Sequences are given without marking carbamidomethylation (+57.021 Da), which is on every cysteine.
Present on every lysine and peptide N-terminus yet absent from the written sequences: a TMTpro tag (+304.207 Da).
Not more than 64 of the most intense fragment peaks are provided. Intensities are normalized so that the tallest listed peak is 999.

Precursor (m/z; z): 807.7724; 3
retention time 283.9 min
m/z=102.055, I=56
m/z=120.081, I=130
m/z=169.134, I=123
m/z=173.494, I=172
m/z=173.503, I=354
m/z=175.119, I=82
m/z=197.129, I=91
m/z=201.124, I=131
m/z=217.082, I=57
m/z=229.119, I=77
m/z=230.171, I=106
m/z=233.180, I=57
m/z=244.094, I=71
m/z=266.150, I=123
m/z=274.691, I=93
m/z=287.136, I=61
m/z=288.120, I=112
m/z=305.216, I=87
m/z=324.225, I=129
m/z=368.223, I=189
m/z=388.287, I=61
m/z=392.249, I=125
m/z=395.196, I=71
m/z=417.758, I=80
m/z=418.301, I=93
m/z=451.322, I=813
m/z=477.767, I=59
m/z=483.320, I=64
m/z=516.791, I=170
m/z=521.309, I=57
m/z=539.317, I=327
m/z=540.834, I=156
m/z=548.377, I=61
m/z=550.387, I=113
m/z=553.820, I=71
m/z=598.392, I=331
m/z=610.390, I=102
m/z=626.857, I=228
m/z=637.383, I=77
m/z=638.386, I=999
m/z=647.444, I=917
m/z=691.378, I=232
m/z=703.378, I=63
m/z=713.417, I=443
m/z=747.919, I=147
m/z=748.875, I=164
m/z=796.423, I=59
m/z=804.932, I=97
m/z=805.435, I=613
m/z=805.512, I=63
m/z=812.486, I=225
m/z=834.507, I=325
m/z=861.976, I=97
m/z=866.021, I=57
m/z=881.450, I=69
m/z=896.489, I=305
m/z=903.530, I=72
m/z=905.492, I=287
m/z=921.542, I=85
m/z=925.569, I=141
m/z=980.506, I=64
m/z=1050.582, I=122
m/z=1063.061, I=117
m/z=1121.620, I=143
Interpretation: SFVPVSEATNCLVDFK
Estimated confidence: very high
Modifications: only the fixed ones; Chemical formula: C97[13C]14H175N21[15N]4O32S; Monoisotopic mass: 2420.2907 Da; Matched intensity: 42%; Bonds covered: 12 of 15; Taxon: Mus musculus; Measured neutral mass: 2420.295 Da
Interpreted peaks:
m/z=102.055, I=56 (E immonium)
m/z=120.081, I=130 (F immonium)
m/z=169.134, I=123 (unassigned)
m/z=173.494, I=172 (unassigned)
m/z=173.503, I=354 (unassigned)
m/z=175.119, I=82 (unassigned)
m/z=197.129, I=91 (unassigned)
m/z=201.124, I=131 (unassigned)
m/z=217.082, I=57 (unassigned)
m/z=229.119, I=77 (unassigned)
m/z=230.171, I=106 (unassigned)
m/z=233.180, I=57 (unassigned)
m/z=244.094, I=71 (unassigned)
m/z=266.150, I=123 (unassigned)
m/z=274.691, I=93 (unassigned)
m/z=287.136, I=61 (internal-ATN)
m/z=288.120, I=112 (internal-SEA)
m/z=305.216, I=87 (tag ion)
m/z=324.225, I=129 (unassigned)
m/z=368.223, I=189 (unassigned)
m/z=388.287, I=61 (unassigned)
m/z=392.249, I=125 (b1)
m/z=395.196, I=71 (unassigned)
m/z=417.758, I=80 (unassigned)
m/z=418.301, I=93 (unassigned)
m/z=451.322, I=813 (y1)
m/z=477.767, I=59 (unassigned)
m/z=483.320, I=64 (unassigned)
m/z=516.791, I=170 (unassigned)
m/z=521.309, I=57 (b2-H2O)
m/z=539.317, I=327 (b2)
m/z=540.834, I=156 (unassigned)
m/z=548.377, I=61 (unassigned)
m/z=550.387, I=113 (unassigned)
m/z=553.820, I=71 (unassigned)
m/z=598.392, I=331 (y2)
m/z=610.390, I=102 (a3)
m/z=626.857, I=228 (unassigned)
m/z=637.383, I=77 (unassigned)
m/z=638.386, I=999 (b3)
m/z=647.444, I=917 (unassigned)
m/z=691.378, I=232 (unassigned)
m/z=703.378, I=63 (unassigned)
m/z=713.417, I=443 (y3)
m/z=747.919, I=147 (unassigned)
m/z=748.875, I=164 (unassigned)
m/z=796.423, I=59 (unassigned)
m/z=804.932, I=97 (unassigned)
m/z=805.435, I=613 (unassigned)
m/z=805.512, I=63 (unassigned)
m/z=812.486, I=225 (y4)
m/z=834.507, I=325 (b5)
m/z=861.976, I=97 (unassigned)
m/z=866.021, I=57 (unassigned)
m/z=881.450, I=69 (unassigned)
m/z=896.489, I=305 (unassigned)
m/z=903.530, I=72 (b6-H2O)
m/z=905.492, I=287 (unassigned)
m/z=921.542, I=85 (b6)
m/z=925.569, I=141 (y5)
m/z=980.506, I=64 (unassigned)
m/z=1050.582, I=122 (b7)
m/z=1063.061, I=117 (unassigned)
m/z=1121.620, I=143 (b8)

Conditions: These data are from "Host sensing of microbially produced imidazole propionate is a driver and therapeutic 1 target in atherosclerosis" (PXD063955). Species: Mus musculus. The proteins were cleaved with trypsin. Tandem mass spectra were obtained on Orbitrap Fusion by means of HCD fragmentation.